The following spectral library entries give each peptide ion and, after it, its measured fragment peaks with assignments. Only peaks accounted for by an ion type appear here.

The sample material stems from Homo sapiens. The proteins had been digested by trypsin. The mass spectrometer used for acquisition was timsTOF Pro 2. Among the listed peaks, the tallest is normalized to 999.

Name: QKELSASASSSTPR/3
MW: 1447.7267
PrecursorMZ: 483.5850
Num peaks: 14
373.216 190 y3
460.254 333 y4
547.282 609 y5
568.309 82 b5-H2O
616.303 259 y6-H2O
634.313 999 y6
639.340 240 b6-H2O
657.345 162 b6
705.358 159 y7
726.385 299 b7-H2O
792.388 150 y8
798.407 146 b8-NH3
815.432 112 b8
863.428 68 y9
Confidence: 0.99

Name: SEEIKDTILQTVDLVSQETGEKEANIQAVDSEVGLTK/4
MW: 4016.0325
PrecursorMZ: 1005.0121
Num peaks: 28
630.347 116 y12(2+)
733.422 83 y7
848.435 370 y8
887.439 102 y25(3+)
920.458 320 y26(3+)
947.497 965 y9
1000.505 138 b27(3+)
1018.547 481 y10
1146.590 631 y11
1167.078 102 y22(2+)
1167.577 409 b32(3+)
1222.630 89 b22(2+)
1259.666 83 y12
1287.155 153 b23(2+)
1330.674 82 y25(2+)
1472.744 105 b13
1500.252 87 b27(2+)
1585.804 114 b14
1684.900 233 b15
1899.992 101 b17
2118.041 274 y20
2130.063 407 b19
2315.148 418 y22-H2O
2644.304 157 b24
2759.365 441 y26
2871.446 999 b26
3169.617 637 b29
3371.626 267 b31
Confidence: 0.99

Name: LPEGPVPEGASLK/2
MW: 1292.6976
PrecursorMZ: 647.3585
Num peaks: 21
340.186 54 b3
351.195 24 y7(2+)
397.205 37 b4
418.257 24 y4
475.293 34 y5
480.246 75 internal PEGPV
542.288 15 y11(2+)
593.321 41 b6
604.327 30 y6
683.371 50 y7-H2O
701.379 582 y7
782.441 10 y8-H2O
800.443 57 y8
819.410 20 b8
876.463 16 b9
897.498 233 y9
954.519 436 y10
1016.515 19 b11-H2O
1034.520 20 b11
1083.561 370 y11
1180.611 999 y12
Confidence: 0.99

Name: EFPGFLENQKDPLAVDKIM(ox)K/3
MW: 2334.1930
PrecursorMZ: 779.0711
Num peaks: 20
249.121 34 a2
560.251 15 b5-H2O
650.354 39 y5
687.033 79 y18(3+)
749.424 70 y6
756.459 27 y7-CH4SO
820.454 86 y7
953.019 16 y16(2+)
966.597 13 y9-CH4SO
1030.043 45 y18(2+)
1145.618 18 y10
1305.607 12 b11
1515.836 32 y13
1644.856 89 y14
1757.946 95 y15
1962.058 84 y17
1995.084 161 y18-CH4SO
2041.051 67 y18-H2O
2059.078 999 y18
2206.128 37 y19
Confidence: 0.99